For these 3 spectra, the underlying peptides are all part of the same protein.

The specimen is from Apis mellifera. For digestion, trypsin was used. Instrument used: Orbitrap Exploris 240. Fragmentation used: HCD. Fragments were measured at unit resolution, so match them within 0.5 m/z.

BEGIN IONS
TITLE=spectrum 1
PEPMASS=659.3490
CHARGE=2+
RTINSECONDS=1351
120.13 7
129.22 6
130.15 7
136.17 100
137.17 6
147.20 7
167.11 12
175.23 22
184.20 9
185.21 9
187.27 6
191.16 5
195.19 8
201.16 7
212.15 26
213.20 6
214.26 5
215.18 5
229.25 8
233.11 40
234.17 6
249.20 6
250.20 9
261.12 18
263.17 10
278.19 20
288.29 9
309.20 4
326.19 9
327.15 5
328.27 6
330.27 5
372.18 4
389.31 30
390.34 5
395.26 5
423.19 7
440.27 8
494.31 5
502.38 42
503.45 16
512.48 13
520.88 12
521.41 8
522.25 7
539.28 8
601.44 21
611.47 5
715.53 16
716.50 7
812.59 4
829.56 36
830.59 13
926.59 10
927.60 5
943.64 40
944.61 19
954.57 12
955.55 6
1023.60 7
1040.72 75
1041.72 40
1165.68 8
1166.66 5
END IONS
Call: YNPNNNVLTIR - secure, 99%
Annotation:
175.23 → y1
250.20 → a2
261.12 → b2-NH3
278.19 → b2
288.29 → y2
389.31 → y3
390.34 → y3 13C
502.38 → y4
503.45 → y4 13C
520.88 → y9++
601.44 → y5
715.53 → y6
716.50 → y6 13C
812.59 → y7-NH3
829.56 → y7
830.59 → y7 13C
926.59 → y8-NH3
927.60 → y8-NH3 13C
943.64 → y8
944.61 → y8 13C
1023.60 → y9-NH3
1040.72 → y9
1041.72 → y9 13C

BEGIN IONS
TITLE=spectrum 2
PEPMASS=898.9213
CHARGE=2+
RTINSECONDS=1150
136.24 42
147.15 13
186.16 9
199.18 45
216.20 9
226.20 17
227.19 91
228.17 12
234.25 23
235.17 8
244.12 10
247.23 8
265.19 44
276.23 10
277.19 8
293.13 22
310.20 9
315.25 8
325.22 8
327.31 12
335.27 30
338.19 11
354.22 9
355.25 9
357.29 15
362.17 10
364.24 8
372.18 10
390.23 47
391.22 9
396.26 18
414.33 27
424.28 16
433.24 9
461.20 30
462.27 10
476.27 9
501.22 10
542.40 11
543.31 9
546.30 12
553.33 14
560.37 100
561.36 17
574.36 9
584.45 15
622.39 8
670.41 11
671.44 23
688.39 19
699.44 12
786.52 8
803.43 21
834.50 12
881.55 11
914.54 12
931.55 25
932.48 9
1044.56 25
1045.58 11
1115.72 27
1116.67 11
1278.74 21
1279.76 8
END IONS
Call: YEPEYALQDQPQTSK - secure, 99%
Annotation:
147.15 → y1
216.20 → y2-H2O
234.25 → y2
265.19 → a2
293.13 → b2
335.27 → y3
362.17 → a3
372.18 → b3-H2O
390.23 → b3
391.22 → b3 13C
501.22 → b4-H2O
542.40 → y5-H2O
560.37 → y5
561.36 → y5 13C
670.41 → y6-H2O
671.44 → y6-NH3
688.39 → y6
786.52 → y7-NH3
803.43 → y7
931.55 → y8
932.48 → y8 13C
1044.56 → y9
1045.58 → y9 13C
1115.72 → y10
1116.67 → y10 13C
1278.74 → y11
1279.76 → y11 13C

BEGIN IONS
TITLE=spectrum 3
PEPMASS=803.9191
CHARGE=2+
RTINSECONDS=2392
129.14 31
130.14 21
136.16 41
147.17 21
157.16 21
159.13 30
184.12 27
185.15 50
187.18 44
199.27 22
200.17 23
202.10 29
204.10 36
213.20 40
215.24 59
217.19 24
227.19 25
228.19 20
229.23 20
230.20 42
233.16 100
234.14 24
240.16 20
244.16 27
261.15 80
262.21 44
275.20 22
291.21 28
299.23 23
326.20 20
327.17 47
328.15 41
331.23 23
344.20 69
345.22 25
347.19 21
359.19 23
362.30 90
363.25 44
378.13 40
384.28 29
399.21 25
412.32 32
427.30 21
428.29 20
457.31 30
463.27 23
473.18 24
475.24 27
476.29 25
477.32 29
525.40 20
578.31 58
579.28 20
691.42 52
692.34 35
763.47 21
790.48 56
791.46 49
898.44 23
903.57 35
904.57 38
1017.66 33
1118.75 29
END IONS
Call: NDPYTLIVITDSAGK - secure, 99%
Annotation:
129.14 → y1-H2O
136.16 → imm(Y)
147.17 → y1
202.10 → a2
204.10 → y2
213.20 → b2-NH3
230.20 → b2
275.20 → y3
299.23 → a3
327.17 → b3
362.30 → y4
473.18 → b4-NH3
477.32 → y5
578.31 → y6
579.28 → y6 13C
691.42 → y7
790.48 → y8
898.44 → b8-H2O
903.57 → y9

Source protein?
Glucosidase II subunit alpha (551205, A0A7M7IXJ7).

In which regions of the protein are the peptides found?
YEPEYALQDQPQTSK (111-125), NDPYTLIVITDSAGK (813-827), YNPNNNVLTIR (907-917).

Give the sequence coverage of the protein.
Sequence coverage is 4% (41 of 933 residues).